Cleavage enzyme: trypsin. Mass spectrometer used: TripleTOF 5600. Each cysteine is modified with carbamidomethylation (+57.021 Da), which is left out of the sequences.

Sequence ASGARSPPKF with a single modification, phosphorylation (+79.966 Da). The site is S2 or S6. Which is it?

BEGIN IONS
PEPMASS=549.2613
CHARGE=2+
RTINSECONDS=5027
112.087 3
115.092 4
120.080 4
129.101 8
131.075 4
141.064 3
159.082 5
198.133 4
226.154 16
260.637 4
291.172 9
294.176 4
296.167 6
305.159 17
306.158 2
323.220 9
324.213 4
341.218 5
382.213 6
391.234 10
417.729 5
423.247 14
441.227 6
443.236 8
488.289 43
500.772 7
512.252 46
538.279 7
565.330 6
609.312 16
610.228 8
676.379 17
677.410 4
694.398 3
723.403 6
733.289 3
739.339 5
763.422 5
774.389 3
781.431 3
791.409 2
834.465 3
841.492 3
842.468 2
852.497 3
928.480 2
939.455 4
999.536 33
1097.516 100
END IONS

The modified residue is S6: ASGARS(ph)PPKF. The ions b5 at 443.236 and y8 at 939.455 fit S6 and not S2.

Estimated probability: 98%
Fragment assignments: 294.176 y2, 391.234 y3, 488.289 y4, 939.455 y8, 443.236 b5, 610.228 b6, 141.064 b2-H2O, 512.252 b6-H3PO4, 609.312 b7-H3PO4, 305.159 b7-H3PO4^2, 834.465 b9-H3PO4, 417.729 b9-H3PO4^2, 1097.516 precursor, 112.087 immonium R-NH3, 120.080 immonium F